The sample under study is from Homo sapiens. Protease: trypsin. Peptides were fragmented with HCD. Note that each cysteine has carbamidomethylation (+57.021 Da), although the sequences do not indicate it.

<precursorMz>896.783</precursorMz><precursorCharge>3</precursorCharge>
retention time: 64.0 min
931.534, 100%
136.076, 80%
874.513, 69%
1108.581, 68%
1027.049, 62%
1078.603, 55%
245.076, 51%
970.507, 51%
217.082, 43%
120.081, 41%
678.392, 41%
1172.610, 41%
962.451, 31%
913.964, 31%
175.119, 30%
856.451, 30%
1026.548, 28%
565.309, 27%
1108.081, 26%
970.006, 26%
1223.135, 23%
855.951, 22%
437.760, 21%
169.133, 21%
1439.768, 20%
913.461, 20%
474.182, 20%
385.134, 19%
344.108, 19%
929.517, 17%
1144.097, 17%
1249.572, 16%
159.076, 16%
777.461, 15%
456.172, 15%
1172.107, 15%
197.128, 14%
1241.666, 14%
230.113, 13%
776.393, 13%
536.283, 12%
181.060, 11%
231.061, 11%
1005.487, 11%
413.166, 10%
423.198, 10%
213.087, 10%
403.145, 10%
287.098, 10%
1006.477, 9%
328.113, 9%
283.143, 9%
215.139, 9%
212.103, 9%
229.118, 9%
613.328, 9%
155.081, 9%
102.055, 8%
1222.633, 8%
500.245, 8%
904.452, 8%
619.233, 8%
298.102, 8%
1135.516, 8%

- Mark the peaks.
  175.119 is y1, 565.309 is y4, 678.392 is y5, 777.461 is y6, 874.513 is y7, 437.760 is y7++, 931.534 is y8, 1078.603 is y9, 1241.666 is y10, 1439.768 is y12, 855.951 is y14++, 913.461 is y15++, 970.006 is y16++, 1026.548 is y17++, 1108.081 is y18++, 1172.107 is y20++, 1222.633 is y21++, 245.076 is b2, 403.145 is b4, 474.182 is b5, 1249.572 is b11, 904.452 is y15-H2O++, 328.113 is b3-H2O, 385.134 is b4-H2O, 456.172 is b5-H2O, 619.233 is b6-H2O, 217.082 is a2, 155.081 is int GP, 159.076 is int TG, 169.133 is int PV-CO, 197.128 is int PV, 212.103 is int TGA-H2O, 213.087 is int DP, 229.118 is int ID, 230.113 is int TGA, 500.245 is int IDRD, 102.055 is immonium E, 120.081 is immonium F, 136.076 is immonium Y, 856.451 is y14++ isotope, 913.964 is y15++ isotope, 970.507 is y16++ isotope, 1027.049 is y17++ isotope, 1223.135 is y21++ isotope

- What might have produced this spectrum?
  {"DETGAYLIDRDPTYFGPVLNYLR": 0.99}

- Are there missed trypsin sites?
  After R10; 1 in total.

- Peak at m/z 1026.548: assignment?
  The peak at m/z 1026.548 is assigned to y17++, which represents the last 17 residues (LIDRDPTYFGPVLNYLR), charge 2+.